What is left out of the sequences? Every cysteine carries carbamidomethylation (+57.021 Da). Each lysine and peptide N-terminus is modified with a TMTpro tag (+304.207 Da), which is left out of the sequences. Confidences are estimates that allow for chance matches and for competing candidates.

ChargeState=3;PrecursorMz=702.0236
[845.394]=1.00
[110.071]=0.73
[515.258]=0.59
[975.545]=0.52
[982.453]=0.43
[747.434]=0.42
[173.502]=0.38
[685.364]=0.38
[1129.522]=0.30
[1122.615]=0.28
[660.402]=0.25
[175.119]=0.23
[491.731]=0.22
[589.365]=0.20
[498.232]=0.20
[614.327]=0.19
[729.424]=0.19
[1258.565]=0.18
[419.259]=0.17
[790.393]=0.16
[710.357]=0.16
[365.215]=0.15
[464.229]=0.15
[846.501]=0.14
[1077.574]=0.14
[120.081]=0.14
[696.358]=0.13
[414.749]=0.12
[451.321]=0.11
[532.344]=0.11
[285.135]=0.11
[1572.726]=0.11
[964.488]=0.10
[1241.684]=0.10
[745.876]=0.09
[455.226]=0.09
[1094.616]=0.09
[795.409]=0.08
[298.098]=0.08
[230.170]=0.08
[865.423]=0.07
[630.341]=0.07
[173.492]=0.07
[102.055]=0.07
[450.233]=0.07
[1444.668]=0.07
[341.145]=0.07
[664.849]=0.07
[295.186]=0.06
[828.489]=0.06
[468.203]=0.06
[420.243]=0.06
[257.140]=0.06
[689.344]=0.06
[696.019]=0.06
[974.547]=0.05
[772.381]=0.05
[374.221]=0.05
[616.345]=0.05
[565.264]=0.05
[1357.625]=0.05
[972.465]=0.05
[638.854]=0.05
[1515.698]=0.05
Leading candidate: NIGASVEFHCAVPNER
How sure: confident
Calculated monoisotopic mass: 2103.0492 Da
Precursor error: -0.1 ppm
Matched intensity: 78%
Cleavages seen: 13 of 15
Source protein: Basement membrane-specific heparan sulfate proteoglycan core protein (Hspg2, Q05793)
Protein positions: 2733-2748
Precursor neutral mass: 2103.049 Da
Fragment assignments: 102.055 [imm E], 110.071 [imm H], 120.081 [imm F], 175.119 [y1], 257.140 [int. FH-CO], 285.135 [int. FH], 298.098 [int. HC], 341.145 [int. PNE], 419.259 [b1], 468.203 [int. HCAV], 491.731 [y8++], 498.232 [y4-NH3], 515.258 [y4], 532.344 [b2], 565.264 [y9++], 589.365 [b3], 614.327 [y5], 630.341 [b9++], 660.402 [b4], 685.364 [y6], 696.019 [parent-H2O+++], 696.358 [parent-H2O+++ isotope], 710.357 [b10++], 729.424 [b5-H2O], 745.876 [b11++], 747.434 [b5], 795.409 [b12++], 828.489 [b6-H2O], 845.394 [y7], 846.501 [b6], 975.545 [b7], 982.453 [y8], 1094.616 [a8], 1122.615 [b8], 1129.522 [y9], 1258.565 [y10], 1357.625 [y11], 1444.668 [y12], 1515.698 [y13], 1572.726 [y14]

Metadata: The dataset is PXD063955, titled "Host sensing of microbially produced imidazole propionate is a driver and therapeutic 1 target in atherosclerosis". Material from Mus musculus was analysed. Peptides were generated by digestion with trypsin. Instrument and fragmentation method: Orbitrap Fusion, HCD.